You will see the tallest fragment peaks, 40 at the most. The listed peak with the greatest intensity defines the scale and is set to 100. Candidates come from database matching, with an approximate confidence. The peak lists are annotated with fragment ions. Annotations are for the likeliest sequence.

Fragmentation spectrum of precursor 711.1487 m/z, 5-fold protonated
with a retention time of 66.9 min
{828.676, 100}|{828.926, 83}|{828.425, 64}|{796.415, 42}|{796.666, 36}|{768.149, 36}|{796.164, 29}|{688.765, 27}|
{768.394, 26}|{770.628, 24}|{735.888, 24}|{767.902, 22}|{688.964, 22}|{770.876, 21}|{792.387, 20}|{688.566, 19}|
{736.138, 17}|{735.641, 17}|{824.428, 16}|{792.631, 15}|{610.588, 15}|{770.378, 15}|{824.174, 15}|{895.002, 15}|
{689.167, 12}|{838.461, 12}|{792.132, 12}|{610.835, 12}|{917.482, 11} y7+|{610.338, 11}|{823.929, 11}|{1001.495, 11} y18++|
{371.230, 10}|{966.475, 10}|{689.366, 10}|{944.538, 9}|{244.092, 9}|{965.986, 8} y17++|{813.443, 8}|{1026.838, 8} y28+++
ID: LSWSPDGHYLVSAHAMNNSGPTAQIIEREGWK, probability 60%; or anything else, probability 40%

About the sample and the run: The sample derives from Mus musculus. Recorded for this sample: strain: NRAS-mutated mouse melanoma cells; material: cultured melanoma cells; medium: HAM F-12 with 10% fetal bovine serum; extract: anti-ARAF immunoprecipitation, on-bead tryptic digest. Enzymatic digestion was performed using trypsin. Measured on Q Exactive HF-X (HCD).